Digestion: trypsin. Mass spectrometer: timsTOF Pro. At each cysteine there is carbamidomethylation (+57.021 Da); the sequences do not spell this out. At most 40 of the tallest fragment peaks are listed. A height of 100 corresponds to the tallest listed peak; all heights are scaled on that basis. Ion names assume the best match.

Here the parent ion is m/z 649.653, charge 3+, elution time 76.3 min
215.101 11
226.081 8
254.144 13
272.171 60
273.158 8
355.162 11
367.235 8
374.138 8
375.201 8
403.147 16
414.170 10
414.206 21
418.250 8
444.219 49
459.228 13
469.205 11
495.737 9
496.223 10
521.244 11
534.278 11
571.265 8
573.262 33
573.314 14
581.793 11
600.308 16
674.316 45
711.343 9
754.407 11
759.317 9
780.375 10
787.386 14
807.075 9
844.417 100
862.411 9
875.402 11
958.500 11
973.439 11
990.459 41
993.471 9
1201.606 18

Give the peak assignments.
272.171 (y2), 444.219 (y4), 573.262 (y5), 674.316 (y6), 787.386 (y7), 844.417 (y8), 215.101 (b2), 600.308 (b6), 990.459 (b9), 414.206 (y8-NH3++), 355.162 (b4-H2O), 469.205 (b5-H2O), 973.439 (b9-NH3), 375.201 (int(NLF)), 403.147 (int(TEGD))

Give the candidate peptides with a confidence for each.
VDASNLFNEIGLTEGDPR
Confidence: firm, 99%

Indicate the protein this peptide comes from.
TonB-dependent receptor (BKM63_07250, A0A1J7BVF0), residues 834 to 851 (other genes whose proteins hold it: 1).